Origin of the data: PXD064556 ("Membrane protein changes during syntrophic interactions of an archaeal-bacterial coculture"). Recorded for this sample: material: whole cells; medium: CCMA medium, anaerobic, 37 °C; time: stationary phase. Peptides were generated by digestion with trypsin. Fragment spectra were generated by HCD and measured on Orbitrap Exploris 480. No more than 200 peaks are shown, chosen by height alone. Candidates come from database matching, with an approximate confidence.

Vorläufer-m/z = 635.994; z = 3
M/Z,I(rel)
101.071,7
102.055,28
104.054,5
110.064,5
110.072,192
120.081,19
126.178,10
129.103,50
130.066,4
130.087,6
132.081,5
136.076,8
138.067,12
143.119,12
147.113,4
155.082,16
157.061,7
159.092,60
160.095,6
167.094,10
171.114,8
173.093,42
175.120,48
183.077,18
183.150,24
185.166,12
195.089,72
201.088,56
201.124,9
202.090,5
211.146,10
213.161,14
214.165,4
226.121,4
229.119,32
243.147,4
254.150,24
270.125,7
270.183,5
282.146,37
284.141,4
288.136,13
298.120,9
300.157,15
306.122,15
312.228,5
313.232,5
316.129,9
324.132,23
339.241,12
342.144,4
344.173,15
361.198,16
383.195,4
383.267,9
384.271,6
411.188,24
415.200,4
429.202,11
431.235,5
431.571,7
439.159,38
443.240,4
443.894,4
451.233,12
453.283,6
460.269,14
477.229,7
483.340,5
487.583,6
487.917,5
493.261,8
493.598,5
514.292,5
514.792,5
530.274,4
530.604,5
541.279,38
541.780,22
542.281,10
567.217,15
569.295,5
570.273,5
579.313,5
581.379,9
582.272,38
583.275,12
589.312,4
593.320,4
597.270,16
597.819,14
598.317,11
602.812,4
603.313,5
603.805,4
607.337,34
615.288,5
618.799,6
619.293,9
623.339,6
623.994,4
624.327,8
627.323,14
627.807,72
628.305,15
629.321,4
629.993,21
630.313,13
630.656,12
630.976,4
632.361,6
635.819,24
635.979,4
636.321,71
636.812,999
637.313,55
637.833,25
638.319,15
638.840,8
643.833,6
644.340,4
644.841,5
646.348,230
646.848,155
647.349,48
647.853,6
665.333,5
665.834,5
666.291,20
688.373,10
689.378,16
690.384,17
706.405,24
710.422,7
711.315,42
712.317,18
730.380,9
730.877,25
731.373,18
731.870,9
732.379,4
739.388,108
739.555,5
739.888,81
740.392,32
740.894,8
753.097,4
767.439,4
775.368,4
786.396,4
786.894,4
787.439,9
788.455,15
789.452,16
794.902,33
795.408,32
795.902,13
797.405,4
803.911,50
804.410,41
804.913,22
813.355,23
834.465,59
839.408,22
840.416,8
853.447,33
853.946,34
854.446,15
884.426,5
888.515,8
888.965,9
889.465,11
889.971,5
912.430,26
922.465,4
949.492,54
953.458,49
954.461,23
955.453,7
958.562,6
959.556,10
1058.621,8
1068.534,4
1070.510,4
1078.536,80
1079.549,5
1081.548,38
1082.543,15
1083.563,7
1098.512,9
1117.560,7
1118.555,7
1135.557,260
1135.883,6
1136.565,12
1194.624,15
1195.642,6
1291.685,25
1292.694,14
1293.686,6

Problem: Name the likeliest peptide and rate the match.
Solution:
1. EAVEWPIKNKEMFER (0.99)

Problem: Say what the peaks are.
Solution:
  175.120 y1 +R
  451.233 y3 +FE
  226.121 y3(2+)
  582.272 y4 +M
  711.315 y5 +E
  839.408 y6 +K
  953.458 y7 +N
  477.229 y7(2+)
  1081.548 y8 +K
  541.279 y8(2+)
  1194.624 y9 +I
  597.819 y9(2+)
  1291.685 y10 +P
  646.348 y10(2+)
  739.388 y11(2+) +W
  803.911 y12(2+) +E
  853.447 y13(2+) +V
  569.295 y13(3+)
  888.965 y14(2+) +A
  201.088 b2 +EA
  300.157 b3 +V
  429.202 b4 +E
  615.288 b5 +W
  589.312 y9-NH3(2+)
  637.833 y10-NH3(2+)
  730.380 y11-H2O(2+)
  730.877 y11-NH3(2+)
  794.902 y12-H2O(2+)
  183.077 b2-H2O
  282.146 b3-H2O
  411.188 b4-H2O
  597.270 b5-H2O
  102.055 a1
  173.093 a2
  629.993 prec-H2O(3+)
  630.313 prec-NH3(3+)
  143.119 int AV-CO
  171.114 int AV
  183.150 int PI-CO
  201.124 int VE-CO
  211.146 int PI
  229.119 int VE
  243.147 int KN
  284.141 int WP
  288.136 int EW-CO
  298.120 int EW-H2O
  316.129 int EW
  339.241 int PIK
  415.200 int VEW
  453.283 int PIKN
  581.379 int PIKNK
  710.422 int PIKNKE
  104.054 immonium M
  120.081 immonium F
  159.092 immonium W
  160.095 immonium W 13C
  202.090 b2 13C
  541.780 y8(2+) 13C
  542.281 y8(2+) 13C2
  583.275 y4 13C
  598.317 y9(2+) 13C
  646.848 y10(2+) 13C
  647.349 y10(2+) 13C2
  647.853 y10(2+) 13C3
  712.317 y5 13C
  731.373 y11-NH3(2+) 13C
  731.870 y11-NH3(2+) 13C2
  739.888 y11(2+) 13C
  740.392 y11(2+) 13C2
  740.894 y11(2+) 13C3
  795.408 y12-H2O(2+) 13C
  795.902 y12-H2O(2+) 13C2
  804.410 y12(2+) 13C
  804.913 y12(2+) 13C2
  840.416 y6 13C
  853.946 y13(2+) 13C
  854.446 y13(2+) 13C2
  889.465 y14(2+) 13C
  889.971 y14(2+) 13C2
  954.461 y7 13C
  1082.543 y8 13C
  1292.694 y10 13C
  1293.686 y10 13C2
Another precursor seems to contribute: HGEDQVFVWR, charge 2, m/z 636.81; its peaks: b2 195.089, b3 324.132, y2 361.198, b4 439.159, y3 460.269, b5 567.217, y4 607.337, b6 666.291, y5 706.405, b7 813.355, y6 834.465, b8 912.430, y7 949.492, y8 1078.536, b9 1098.512, y9 1135.557